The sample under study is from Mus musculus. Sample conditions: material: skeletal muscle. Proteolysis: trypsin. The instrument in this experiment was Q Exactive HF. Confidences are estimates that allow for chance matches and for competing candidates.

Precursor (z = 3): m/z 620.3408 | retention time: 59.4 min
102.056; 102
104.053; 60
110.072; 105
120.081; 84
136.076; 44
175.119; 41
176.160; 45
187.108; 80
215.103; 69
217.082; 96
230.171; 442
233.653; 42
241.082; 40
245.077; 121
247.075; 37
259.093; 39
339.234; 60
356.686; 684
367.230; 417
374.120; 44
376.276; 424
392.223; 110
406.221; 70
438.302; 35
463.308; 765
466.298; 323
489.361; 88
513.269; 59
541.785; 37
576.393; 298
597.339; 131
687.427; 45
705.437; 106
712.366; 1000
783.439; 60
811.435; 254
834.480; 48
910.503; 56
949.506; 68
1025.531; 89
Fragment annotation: y1 (376.28), y2 (463.31), y3 (576.39), y4 (705.44), y5 (834.48), y6 (949.51), b1 (367.23), b2 (466.30), b2^2+ (233.65), b3 (597.34), b4 (712.37), b4^2+ (356.69), b5 (811.44), b5^2+ (406.22), b6 (910.50), b7 (1025.53), b7^2+ (513.27), y4-18 (687.43), a1 (339.23), a2 (438.30), a5 (783.44), int. DV-28 (187.11), int. DV (215.10), int. DE-28 (217.08), int. EE-18 (241.08), int. DE (245.08), int. MD (247.08), int. EE (259.09), int. DEE (374.12), immonium E (102.06), immonium M (104.05), immonium H (110.07), tag ion (230.17)
Proposed peptide: (+229.16)-HVMDVVDEELSK(+229.16) [confident, 99%]
PTMs: a TMT 6/10/11-plex tag on the N-terminus and a TMT 6/10/11-plex tag on K12; Chemical formula: C75[13C]8H137N17[15N]2O26S; Precursor error: +5.0 ppm; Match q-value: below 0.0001; Source protein: Lon protease homolog, mitochondrial (Lonp1, Q8CGK3)